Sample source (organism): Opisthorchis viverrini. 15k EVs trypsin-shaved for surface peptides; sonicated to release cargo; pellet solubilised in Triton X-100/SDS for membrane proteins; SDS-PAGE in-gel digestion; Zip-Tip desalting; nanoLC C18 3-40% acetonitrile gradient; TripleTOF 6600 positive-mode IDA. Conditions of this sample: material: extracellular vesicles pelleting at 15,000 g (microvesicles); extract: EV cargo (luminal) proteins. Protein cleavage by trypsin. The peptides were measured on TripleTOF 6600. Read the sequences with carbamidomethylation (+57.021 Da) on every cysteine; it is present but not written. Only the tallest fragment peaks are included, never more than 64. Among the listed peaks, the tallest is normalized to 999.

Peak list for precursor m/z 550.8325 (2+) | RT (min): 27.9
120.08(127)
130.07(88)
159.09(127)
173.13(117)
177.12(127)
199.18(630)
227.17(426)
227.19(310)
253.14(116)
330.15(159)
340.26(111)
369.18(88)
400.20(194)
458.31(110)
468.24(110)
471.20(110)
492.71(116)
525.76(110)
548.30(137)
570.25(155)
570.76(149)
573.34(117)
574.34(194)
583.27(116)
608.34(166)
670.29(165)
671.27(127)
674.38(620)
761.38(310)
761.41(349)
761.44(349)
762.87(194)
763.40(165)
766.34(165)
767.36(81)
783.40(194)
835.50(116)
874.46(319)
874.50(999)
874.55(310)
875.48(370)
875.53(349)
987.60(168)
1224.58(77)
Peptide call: ILLSTDVLAR
Probability correct: 99%
Alternatives: nothing close
Modifications: none; Molecular formula: C49H89N13O15; Backbone bonds with an ion: 6 of 9; Measured neutral mass: 1099.650 Da
Explained peaks: 458.31 y4+; 573.34 y5+; 674.38 y6+; 761.41 y7+; 874.50 y8+; 987.60 y9+; 227.17 b2+; 340.26 b3+; 199.18 a2+